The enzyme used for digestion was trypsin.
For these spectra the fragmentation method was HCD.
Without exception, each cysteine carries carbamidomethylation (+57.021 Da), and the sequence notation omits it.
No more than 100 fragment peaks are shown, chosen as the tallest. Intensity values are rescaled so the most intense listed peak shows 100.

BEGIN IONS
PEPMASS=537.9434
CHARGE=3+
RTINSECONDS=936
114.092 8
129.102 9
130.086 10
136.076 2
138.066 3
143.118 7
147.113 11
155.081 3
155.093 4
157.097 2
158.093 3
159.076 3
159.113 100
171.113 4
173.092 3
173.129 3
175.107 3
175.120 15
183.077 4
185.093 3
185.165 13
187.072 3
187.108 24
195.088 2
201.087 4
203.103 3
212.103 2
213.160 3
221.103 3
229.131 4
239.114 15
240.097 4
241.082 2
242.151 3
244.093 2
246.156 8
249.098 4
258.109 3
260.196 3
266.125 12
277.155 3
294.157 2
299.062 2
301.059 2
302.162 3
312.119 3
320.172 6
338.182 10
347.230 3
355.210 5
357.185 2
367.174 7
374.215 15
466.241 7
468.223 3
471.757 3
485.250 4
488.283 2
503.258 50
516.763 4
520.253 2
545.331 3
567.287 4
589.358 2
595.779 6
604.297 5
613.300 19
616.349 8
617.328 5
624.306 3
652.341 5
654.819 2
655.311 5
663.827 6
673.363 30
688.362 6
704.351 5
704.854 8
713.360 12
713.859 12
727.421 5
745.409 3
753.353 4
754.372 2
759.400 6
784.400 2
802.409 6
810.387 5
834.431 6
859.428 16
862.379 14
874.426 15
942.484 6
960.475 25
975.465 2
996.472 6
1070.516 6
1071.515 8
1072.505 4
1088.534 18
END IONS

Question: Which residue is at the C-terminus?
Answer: Arginine, i.e. R.

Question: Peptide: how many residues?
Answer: 15 residues long.

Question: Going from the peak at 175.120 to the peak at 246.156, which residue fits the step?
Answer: The gap amounts to 71.036; the matching residue is alanine (A) at residue mass 71.037.

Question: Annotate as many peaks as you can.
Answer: {"143.12": "int(GI-CO)", "158.09": "y1-NH3", "159.08": "int(TG)", "159.11": "a2", "171.11": "int(GI)", "175.12": "y1", "187.07": "int(GE)", "187.11": "b2", "221.10": "int(TH-H2O)", "229.13": "y2-NH3", "239.11": "int(TH)", "240.10": "int(EQ-H2O)", "244.09": "int(GEG)", "246.16": "y2", "258.11": "int(EQ)", "266.13": "int(HQ)", "320.17": "int(VTH-H2O)", "338.18": "int(VTH)", "357.19": "y3-NH3", "367.17": "int(THQ)", "374.22": "y3", "466.24": "int(VTHQ)", "468.22": "int(THQT)", "485.25": "y4-H2O", "503.26": "y4", "604.30": "y11-H2O++", "613.30": "y11++", "652.34": "b6", "654.82": "y12-H2O++", "655.31": "y12-NH3++", "663.83": "y12++", "673.36": "y6", "704.35": "y13-H2O++", "704.85": "y13-H2O++ 13C", "713.36": "y13++", "713.86": "y13++ 13C", "754.37": "y14-NH3++", "784.40": "y7-H2O", "802.41": "y7", "859.43": "y8", "960.48": "y9", "996.47": "b10", "1070.52": "y10-H2O", "1071.52": "y10-NH3", "1088.53": "y10"}

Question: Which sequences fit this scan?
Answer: SVVTHQTGEGIEQAR
Estimated confidence: almost certain

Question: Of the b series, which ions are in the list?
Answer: b2, b6 and b10.